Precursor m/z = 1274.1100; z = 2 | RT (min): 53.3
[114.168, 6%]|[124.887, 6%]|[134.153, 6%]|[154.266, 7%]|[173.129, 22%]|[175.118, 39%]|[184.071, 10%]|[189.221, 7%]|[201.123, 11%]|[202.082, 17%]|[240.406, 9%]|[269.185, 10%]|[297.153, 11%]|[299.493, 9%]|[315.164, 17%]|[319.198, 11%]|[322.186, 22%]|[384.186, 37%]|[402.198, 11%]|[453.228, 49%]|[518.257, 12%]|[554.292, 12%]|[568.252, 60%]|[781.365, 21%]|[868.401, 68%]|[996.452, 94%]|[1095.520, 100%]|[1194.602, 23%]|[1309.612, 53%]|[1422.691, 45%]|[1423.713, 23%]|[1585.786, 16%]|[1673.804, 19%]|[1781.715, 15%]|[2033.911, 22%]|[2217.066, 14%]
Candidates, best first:
- TVNSLGSSQSYLDVVQSNVDMFR at M+1 [0.75]
- TVNSLGSSQ[Deamidated]SYLDVVQSNVDMFR [0.15]
Deamidation and a 13C precursor both add about 1 Da.
Protein match: Ubiquitin-conjugating enzyme E2 variant 3 (UEVLD, Q8IX04)
Position in protein: 252-274
Species: Homo sapiens
Neutral mass: 2546.205 Da (M+1 peak)
Annotated peaks, taking the likeliest candidate:
  173.129 a2
  175.118 y1
  184.071 NS-H2O internal
  201.123 b2
  202.082 NS internal
  297.153 b3-H2O
  315.164 b3
  322.186 y2
  384.186 b4-H2O
  402.198 b4
  453.228 y3
  554.292 b6-H2O
  568.252 y4
  781.365 y6
  868.401 y7
  996.452 y8
  1095.520 y9
  1194.602 y10
  1309.612 y11
  1422.691 y12
  1585.786 y13

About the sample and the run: The sample was prepared from Homo sapiens. Acquired with HCD fragmentation.